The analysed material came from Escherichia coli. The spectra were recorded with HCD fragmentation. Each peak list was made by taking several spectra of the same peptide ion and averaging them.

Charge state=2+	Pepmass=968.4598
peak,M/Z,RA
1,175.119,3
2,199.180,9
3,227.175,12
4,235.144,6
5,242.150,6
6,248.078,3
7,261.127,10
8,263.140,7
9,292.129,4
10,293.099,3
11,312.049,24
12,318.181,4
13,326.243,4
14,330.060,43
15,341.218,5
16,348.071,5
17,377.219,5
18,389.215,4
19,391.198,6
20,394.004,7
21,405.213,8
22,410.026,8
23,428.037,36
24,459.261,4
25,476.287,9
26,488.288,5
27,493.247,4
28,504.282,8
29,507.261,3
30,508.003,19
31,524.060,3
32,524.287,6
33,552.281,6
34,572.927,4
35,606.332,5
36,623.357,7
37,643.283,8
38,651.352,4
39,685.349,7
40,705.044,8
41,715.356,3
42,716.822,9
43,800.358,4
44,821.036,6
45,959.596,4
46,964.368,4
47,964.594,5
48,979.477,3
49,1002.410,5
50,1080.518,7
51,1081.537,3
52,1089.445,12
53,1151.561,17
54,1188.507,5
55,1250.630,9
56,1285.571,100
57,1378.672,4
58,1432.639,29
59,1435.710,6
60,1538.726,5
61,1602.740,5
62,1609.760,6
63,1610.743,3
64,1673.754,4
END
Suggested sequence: VYAGLFPVSSDDYEAFR (prob. 0.99)
Mods: none
Theoretical neutral mass: 1934.9050 Da
Matched intensity: 43%
From protein: Elongation factor 4 (lepA, P60785)
Protein's organism: Escherichia coli
Order taken from the database: V1-Y2, S10-D11, D12-F16
Explained peaks: 175.119 y1, 800.358 y6, 1002.410 y8, 1089.445 y9, 1188.507 y10, 1285.571 y11, 643.283 y11²⁺, 1432.639 y12, 716.822 y12²⁺, 1602.740 y14, 1673.754 y15, 263.140 b2, 391.198 b4, 504.282 b5, 651.352 b6, 235.144 a2, 476.287 a5, 623.357 a6, 242.150 int. AGL, 292.129 int. YAG, 318.181 int. GLF, 389.215 int. AGLF, 405.213 int. YAGL